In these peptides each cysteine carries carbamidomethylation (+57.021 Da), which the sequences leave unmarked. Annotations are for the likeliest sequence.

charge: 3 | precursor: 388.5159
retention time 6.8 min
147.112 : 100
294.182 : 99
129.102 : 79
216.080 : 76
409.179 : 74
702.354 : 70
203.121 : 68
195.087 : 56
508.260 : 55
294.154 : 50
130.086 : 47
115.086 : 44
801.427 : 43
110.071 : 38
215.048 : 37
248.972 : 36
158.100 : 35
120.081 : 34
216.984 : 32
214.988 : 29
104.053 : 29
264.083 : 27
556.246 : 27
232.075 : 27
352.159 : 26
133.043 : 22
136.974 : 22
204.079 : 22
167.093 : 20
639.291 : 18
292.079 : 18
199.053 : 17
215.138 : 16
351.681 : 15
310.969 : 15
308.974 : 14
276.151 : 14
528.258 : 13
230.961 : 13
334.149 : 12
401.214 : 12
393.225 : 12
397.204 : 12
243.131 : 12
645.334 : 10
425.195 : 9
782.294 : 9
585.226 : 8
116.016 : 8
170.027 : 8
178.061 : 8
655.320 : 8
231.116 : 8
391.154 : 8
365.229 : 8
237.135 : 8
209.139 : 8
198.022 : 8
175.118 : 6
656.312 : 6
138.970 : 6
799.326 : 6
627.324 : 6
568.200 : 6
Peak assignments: 104.053 = Imm-M; 110.071 = Imm-H; 120.081 = Imm-F; 129.102 = y1-18; 130.086 = y1-17; 133.043 = Imm-C(cam); 147.112 = y1; 204.079 = a2; 232.075 = b2; 294.154 = internal VGH; 294.182 = y2; 351.681 = y6^2+; 352.159 = internal HVD; 393.225 = internal VGHV; 401.214 = y7^2+; 409.179 = internal GHVD; 425.195 = internal MVGH; 627.324 = y5-18; 645.334 = y5; 702.354 = y6; 801.427 = y7
Top hit: ACMVGHVDFK
Reliability: confident
Competing matches: none
PTMs: only the fixed ones; Chemical formula: C50H78N14O14S2; Error: -0.4 ppm; Explained intensity: 49%; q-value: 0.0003; Neutral mass: 1162.526 Da

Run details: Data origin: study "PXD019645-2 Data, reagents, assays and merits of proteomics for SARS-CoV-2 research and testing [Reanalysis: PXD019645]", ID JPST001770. The digesting enzyme was trypsin. Measurements were performed with Orbitrap Fusion Lumos as the instrument.